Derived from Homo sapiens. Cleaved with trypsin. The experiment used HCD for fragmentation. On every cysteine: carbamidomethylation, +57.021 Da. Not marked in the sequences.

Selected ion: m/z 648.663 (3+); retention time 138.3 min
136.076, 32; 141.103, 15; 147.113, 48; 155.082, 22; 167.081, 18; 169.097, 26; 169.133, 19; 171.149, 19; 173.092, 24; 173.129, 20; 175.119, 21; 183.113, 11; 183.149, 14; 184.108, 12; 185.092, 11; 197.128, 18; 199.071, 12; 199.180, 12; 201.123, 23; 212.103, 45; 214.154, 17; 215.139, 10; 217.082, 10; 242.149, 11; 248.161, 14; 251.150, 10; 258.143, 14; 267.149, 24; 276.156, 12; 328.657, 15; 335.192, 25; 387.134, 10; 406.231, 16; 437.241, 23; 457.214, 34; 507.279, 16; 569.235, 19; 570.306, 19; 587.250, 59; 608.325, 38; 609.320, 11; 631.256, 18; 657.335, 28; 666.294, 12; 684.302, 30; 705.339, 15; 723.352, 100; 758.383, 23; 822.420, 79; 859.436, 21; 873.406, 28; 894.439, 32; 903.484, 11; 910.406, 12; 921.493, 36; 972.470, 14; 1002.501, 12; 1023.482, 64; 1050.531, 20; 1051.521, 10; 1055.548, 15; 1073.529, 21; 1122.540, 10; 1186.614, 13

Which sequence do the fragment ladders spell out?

The precursor at m/z 648.663, charge 3+, has a neutral mass of 1942.967 Da.

Reading the y ions from the C-terminus, with water plus a proton (19.018) as the start:
y1 147.113: +128.095 = K
y2 248.161: +101.048 = T
y3 335.192: +87.031 = S
y4 406.231: +71.039 = A
y5 507.279: +101.048 = T
y6 608.325: +101.046 = T
y7 723.352: +115.027 = D
y8 822.420: +99.068 = V
y9 921.493: +99.073 = V
y10 1050.531: +129.038 = E
Going from the last y ion to the whole peptide (MH+): 893.44 = a gap of unknown composition

b series, read from the N-terminus, beginning at a proton (1.007):
b? 587.250: +586.243 = a gap of unknown composition
b? 684.302: +97.052 = P
b? 894.439: +210.137 = a mass that would fit L/I + P
b? 1023.482: +129.043 = E
b? 1122.540: +99.058 = V

What the steps support is [586.243]P[210.137]EVVDTTASTK; they leave the rest open.

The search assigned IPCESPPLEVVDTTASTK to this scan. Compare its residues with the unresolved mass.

Gap 586.243 -> IPC(cam)ES (586.242)
Gap 210.137 -> PL (210.137)
The whole peptide comes to 1942.956 Da, against 1942.967 measured.

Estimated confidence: 99%
Ion assignments:
* 147.113 = y1
* 155.082 = internal TA-H2O
* 167.081 = internal SP-H2O
* 173.092 = internal TA
* 183.149 = a2
* 185.092 = internal SP
* 199.071 = internal ES-H2O
* 217.082 = internal ES
* 248.161 = y2
* 335.192 = y3
* 387.134 = internal PCE
* 406.231 = y4
* 437.241 = internal PPLE
* 507.279 = y5
* 569.235 = b5-H2O
* 587.250 = b5
* 608.325 = y6
* 666.294 = b6-H2O
* 684.302 = b6
* 705.339 = y7-H2O
* 723.352 = y7
* 822.420 = y8
* 894.439 = b8
* 903.484 = y9-H2O
* 921.493 = y9
* 1023.482 = b9
* 1050.531 = y10
* 1122.540 = b10